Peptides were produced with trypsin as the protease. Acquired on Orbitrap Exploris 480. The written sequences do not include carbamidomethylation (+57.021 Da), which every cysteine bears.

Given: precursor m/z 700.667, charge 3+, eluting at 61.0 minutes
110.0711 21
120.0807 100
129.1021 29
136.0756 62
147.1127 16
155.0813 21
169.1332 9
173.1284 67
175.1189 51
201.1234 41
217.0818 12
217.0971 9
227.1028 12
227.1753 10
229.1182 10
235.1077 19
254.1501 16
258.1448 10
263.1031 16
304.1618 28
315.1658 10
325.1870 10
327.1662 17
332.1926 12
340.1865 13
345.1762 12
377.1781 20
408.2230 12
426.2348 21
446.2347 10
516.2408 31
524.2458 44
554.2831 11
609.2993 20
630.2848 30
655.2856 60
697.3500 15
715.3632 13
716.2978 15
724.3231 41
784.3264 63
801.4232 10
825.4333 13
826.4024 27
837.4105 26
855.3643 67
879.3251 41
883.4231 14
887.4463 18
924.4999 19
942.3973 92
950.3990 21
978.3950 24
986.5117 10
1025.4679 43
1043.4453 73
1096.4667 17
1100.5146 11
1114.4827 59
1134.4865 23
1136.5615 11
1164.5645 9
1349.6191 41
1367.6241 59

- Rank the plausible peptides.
  SLGSVTSTPGVATSAEMFSDR, 99%

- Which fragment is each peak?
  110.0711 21 unknown
120.0807 100 F immonium
129.1021 29 unknown
136.0756 62 unknown
147.1127 16 unknown
155.0813 21 int(PG)
169.1332 9 unknown
173.1284 67 a2
175.1189 51 y1
201.1234 41 b2
217.0818 12 unknown
217.0971 9 int(FS-H2O)
227.1028 12 unknown
227.1753 10 unknown
229.1182 10 unknown
235.1077 19 int(FS)
254.1501 16 int(PGV)
258.1448 10 b3
263.1031 16 unknown
304.1618 28 unknown
315.1658 10 unknown
325.1870 10 int(PGVA)
327.1662 17 b4-H2O
332.1926 12 unknown
340.1865 13 unknown
345.1762 12 b4
377.1781 20 y3
408.2230 12 unknown
426.2348 21 b5-H2O
446.2347 10 unknown
516.2408 31 unknown
524.2458 44 y4
554.2831 11 unknown
609.2993 20 unknown
630.2848 30 unknown
655.2856 60 y5
697.3500 15 unknown
715.3632 13 b8-H2O
716.2978 15 unknown
724.3231 41 unknown
784.3264 63 y6
801.4232 10 unknown
825.4333 13 unknown
826.4024 27 unknown
837.4105 26 unknown
855.3643 67 y7
879.3251 41 unknown
883.4231 14 unknown
887.4463 18 b10
924.4999 19 unknown
942.3973 92 y8
950.3990 21 unknown
978.3950 24 unknown
986.5117 10 b11
1025.4679 43 unknown
1043.4453 73 y9
1096.4667 17 y10-H2O
1100.5146 11 unknown
1114.4827 59 y10
1134.4865 23 unknown
1136.5615 11 unknown
1164.5645 9 unknown
1349.6191 41 y13-H2O
1367.6241 59 y13

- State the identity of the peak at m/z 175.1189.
  m/z 175.1189, ion y1, the last residue (R), charge 1+.

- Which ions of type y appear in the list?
  y1, y3, y4, y5, y6, y7, y8, y9, y10 and y13.